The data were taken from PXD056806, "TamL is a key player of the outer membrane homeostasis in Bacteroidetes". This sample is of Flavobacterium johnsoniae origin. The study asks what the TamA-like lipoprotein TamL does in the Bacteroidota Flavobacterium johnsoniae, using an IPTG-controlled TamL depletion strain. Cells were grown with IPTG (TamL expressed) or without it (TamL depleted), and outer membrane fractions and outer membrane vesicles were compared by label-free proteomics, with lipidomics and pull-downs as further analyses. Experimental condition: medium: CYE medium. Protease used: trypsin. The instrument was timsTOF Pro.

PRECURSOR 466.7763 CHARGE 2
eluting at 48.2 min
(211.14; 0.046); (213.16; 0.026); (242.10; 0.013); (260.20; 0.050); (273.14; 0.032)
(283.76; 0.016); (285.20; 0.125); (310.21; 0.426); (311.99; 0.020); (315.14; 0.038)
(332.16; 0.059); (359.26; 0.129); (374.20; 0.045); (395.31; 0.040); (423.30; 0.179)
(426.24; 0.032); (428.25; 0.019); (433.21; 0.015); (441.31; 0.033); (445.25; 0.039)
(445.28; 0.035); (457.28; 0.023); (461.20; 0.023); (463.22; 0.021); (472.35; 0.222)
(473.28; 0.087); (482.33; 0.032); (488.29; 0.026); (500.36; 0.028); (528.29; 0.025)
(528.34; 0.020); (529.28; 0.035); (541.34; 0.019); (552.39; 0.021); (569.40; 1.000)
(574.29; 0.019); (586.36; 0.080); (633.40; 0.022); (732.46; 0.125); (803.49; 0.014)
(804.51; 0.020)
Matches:
#1 EAYPIVIK (99%)
Formula: C45H73N9O12
Calculated monoisotopic mass: 931.5379 Da
Mass error: +0.2 ppm
From protein: Glutamine--fructose-6-phosphate aminotransferase [isomerizing] (glmS, A0A1M5R4V5)
Organism: Flavobacterium johnsoniae
Explained peaks: 211.14 = internal PI, 260.20 = y2, 285.20 = y5++, 310.21 = internal PIV, 332.16 = internal AYP, 374.20 = internal YPI, 423.30 = internal PIVI, 461.20 = b4, 472.35 = y4, 569.40 = y5, 574.29 = b5, 732.46 = y6